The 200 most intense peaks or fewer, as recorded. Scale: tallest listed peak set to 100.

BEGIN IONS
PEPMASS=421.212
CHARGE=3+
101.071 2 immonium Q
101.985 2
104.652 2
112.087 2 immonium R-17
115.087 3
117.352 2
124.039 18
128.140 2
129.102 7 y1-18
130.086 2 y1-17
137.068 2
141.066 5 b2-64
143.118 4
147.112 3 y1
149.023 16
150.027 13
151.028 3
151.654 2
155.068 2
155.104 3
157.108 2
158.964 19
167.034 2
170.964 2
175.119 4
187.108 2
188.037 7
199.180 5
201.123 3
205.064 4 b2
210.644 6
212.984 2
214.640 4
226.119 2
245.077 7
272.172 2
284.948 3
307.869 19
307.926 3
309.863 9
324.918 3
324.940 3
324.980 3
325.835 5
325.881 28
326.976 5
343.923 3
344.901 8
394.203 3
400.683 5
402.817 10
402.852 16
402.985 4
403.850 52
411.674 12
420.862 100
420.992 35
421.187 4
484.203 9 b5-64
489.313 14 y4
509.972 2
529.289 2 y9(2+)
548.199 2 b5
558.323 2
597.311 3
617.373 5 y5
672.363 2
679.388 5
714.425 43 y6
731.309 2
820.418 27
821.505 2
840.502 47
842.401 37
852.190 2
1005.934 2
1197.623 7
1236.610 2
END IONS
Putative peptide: GM[+15.9949]EDVPQSVRK, very likely, 90%
Formula: C51H88N16O19S | Calculated monoisotopic mass: 1260.6132 Da | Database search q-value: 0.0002 | Protein: DUF2070-domain containing protein (NVIE_001540, A0A060HFG8) | Location: 359-369

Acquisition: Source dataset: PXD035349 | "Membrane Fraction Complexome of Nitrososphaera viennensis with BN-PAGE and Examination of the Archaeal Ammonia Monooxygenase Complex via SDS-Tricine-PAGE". This one is from Nitrososphaera viennensis EN76. Conditions of this sample: strain: EN76; material: membrane fraction; medium: freshwater medium with ammonium chloride and pyruvate; setting: continuous bioreactor culture; extract: n-dodecyl-beta-D-maltoside solubilised membrane proteins, gel bands. Digestion protease: trypsin. What were the spectra measured on? Q Exactive HF. Note that fragments of known charge are reported as if singly charged.